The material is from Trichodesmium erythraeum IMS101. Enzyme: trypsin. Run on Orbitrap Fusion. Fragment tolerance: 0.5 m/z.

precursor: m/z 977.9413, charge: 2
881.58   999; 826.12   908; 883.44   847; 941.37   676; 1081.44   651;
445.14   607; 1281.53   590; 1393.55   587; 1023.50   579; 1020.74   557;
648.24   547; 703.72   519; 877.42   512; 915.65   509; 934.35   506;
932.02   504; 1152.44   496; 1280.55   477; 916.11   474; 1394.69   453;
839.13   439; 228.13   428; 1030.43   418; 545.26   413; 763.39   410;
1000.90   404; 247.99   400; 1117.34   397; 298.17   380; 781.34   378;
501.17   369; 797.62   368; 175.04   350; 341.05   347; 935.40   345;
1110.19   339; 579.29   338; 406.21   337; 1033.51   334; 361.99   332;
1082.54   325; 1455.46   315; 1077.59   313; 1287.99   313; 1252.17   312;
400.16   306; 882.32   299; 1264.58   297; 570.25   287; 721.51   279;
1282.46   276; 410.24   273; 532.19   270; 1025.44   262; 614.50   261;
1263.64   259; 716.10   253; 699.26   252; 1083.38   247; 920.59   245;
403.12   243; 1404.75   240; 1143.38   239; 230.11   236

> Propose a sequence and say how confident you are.
SC(cam)NTVLQAFGNDLEC(cam)AR (confidence 0.99)

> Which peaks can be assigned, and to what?
y1: 175.04
y3: 406.21
y5: 648.24
y6: 763.39
y7: 877.42
y8: 934.35
y9: 1081.44
y10: 1152.44
y11: 1280.55
y12: 1393.55
y14(2+): 797.62
b2: 247.99
b3: 361.99
y2-H2O: 228.13
y9-H2O(2+): 532.19
b2-H2O: 230.11
b4-H2O: 445.14
y8 isotope: 935.40
y9 isotope: 1082.54
y12 isotope: 1394.69

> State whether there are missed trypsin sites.
The peptide contains none.

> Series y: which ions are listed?
y1, y3, y5, y6, y7, y8, y9, y10, y11, y12 and y14.

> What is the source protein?
Tetratricopeptide region (Tery_3488, Q10YU6), residues 91 to 107.

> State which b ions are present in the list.
b2 and b3.